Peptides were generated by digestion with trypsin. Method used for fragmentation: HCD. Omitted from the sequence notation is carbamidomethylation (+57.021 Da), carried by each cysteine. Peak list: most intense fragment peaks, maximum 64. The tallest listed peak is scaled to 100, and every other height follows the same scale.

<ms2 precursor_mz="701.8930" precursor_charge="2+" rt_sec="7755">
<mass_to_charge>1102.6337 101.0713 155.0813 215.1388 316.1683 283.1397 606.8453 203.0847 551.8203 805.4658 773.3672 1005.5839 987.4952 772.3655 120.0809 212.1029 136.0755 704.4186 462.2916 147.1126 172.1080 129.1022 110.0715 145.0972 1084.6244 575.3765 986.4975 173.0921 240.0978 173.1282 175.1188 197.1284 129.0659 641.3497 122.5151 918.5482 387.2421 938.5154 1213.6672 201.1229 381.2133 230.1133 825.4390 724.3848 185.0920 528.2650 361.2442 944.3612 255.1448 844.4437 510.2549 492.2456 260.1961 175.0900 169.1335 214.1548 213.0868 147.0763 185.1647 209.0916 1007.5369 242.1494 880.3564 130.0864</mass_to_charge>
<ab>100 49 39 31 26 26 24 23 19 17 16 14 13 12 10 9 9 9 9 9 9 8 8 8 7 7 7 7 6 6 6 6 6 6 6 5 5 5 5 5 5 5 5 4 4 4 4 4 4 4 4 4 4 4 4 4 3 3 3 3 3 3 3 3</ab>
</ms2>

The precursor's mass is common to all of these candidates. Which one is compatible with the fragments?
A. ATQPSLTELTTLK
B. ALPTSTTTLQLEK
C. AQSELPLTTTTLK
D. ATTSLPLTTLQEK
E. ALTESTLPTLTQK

A fits best.

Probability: 99%
Explained peaks:
y1	147.1126
y2	260.1961
y3	361.2442
y4	462.2916
y5	575.3765
y6	704.4186
y7	805.4658
y8	918.5482
y9	1005.5839
y10	1102.6337
y10++	551.8203
b2	173.0921
y1-H2O	129.1022
y1-NH3	130.0864
y10-H2O	1084.6244
y11-NH3	1213.6672
y11-H2O++	606.8453
b2-H2O	155.0813
b3-H2O	283.1397
a2	145.0972
int. SL-CO	173.1282
int. PS	185.0920
int. LT-H2O	197.1284
int. SL	201.1229
int. TQ-H2O	212.1029
int. LT	215.1388
int. TQ	230.1133
int. PSLTE	528.2650
int. PSLTEL	641.3497
Q immonium	101.0713